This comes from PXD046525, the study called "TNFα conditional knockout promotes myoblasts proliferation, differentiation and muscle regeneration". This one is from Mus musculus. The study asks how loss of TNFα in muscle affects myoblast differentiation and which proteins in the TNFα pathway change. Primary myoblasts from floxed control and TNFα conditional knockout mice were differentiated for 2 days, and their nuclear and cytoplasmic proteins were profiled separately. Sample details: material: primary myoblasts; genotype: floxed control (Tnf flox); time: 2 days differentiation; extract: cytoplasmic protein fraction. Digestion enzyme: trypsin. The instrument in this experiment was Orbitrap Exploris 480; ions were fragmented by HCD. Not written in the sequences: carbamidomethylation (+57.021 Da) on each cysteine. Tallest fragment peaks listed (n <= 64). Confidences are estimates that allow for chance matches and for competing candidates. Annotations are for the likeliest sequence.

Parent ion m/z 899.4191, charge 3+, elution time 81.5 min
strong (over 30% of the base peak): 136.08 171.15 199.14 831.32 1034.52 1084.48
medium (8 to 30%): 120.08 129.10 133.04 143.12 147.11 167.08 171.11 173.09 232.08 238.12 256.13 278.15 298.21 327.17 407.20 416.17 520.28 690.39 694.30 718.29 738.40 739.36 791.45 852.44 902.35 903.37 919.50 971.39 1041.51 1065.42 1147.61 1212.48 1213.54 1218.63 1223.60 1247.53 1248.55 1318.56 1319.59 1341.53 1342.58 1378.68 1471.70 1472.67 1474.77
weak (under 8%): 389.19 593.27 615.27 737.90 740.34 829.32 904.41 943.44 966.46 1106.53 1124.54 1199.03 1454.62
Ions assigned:
147.11  y_1 +K
278.15  y_2 +M
407.20  y_3 +E
520.28  y_4 +L
690.39  y_6 +GL
791.45  y_7 +T
919.50  y_8 +Q
1034.52  y_9 +D
1147.61  y_10 +L
1218.63  y_11 +A
1378.68  y_12 +C
173.09  b_2 +TA
971.39  b_9
1084.48  b_10 +I
1247.53  b_11 +Y
1318.56  b_12 +A
129.10  y_1-H2O
389.19  y_3-H2O
256.13  b_3-H2O
615.27  b_11-H2O^2+
133.04  immonium C(cam)
136.08  immonium Y
Candidate peptides: {"TATN[Deamidated]GHCIDIYACALDQTGLLEMK": "high"}
Formula: C113H182N30O40S3; Residues the ladder does not order: T1-A2, T3-D9, G19-L20